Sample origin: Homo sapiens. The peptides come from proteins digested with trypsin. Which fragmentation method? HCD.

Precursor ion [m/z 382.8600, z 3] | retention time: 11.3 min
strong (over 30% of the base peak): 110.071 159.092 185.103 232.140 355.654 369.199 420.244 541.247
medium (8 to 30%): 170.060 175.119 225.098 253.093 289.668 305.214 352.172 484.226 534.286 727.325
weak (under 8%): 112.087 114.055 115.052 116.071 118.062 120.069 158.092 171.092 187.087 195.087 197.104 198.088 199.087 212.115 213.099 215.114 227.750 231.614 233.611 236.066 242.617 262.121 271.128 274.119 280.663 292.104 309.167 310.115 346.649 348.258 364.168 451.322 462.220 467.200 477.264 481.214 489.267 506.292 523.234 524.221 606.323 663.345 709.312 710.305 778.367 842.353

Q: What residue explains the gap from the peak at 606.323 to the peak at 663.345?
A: With a residue mass of 57.021, glycine (G) matches the gap of 57.022.

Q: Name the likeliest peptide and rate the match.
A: [TMTpro]-DWGDHGR
Confidence: firm, 99%
Also possible: none in contention

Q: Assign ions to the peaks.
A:
| m/z | ion |
|---|---|
| 175.119 | y1 |
| 232.140 | y2 |
| 369.199 | y3 |
| 185.103 | y3++ |
| 484.226 | y4 |
| 242.617 | y4++ |
| 541.247 | y5 |
| 271.128 | y5++ |
| 727.325 | y6 |
| 364.168 | y6++ |
| 420.244 | b1 |
| 606.323 | b2 |
| 663.345 | b3 |
| 778.367 | b4 |
| 158.092 | y1-NH3 |
| 215.114 | y2-NH3 |
| 352.172 | y3-NH3 |
| 467.200 | y4-NH3 |
| 233.611 | y4-H2O++ |
| 523.234 | y5-H2O |
| 524.221 | y5-NH3 |
| 262.121 | y5-H2O++ |
| 709.312 | y6-H2O |
| 710.305 | y6-NH3 |
| 355.654 | y6-NH3++ |
| 195.087 | internal HG |
| 225.098 | internal DH-CO |
| 253.093 | internal DH |
| 310.115 | internal GDH |
| 110.071 | immonium H |
| 112.087 | immonium R-NH3 |
| 159.092 | immonium W |
| 305.214 | tag ion |

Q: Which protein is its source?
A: Scaffold attachment factor B1 (SAFB, Q15424), residues 820 to 826.

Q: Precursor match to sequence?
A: The expected m/z is 382.8586, making the error +3.8 ppm.

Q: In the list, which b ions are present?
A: b1, b2, b3 and b4.

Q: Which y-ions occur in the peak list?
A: y1, y2, y3, y4, y5 and y6.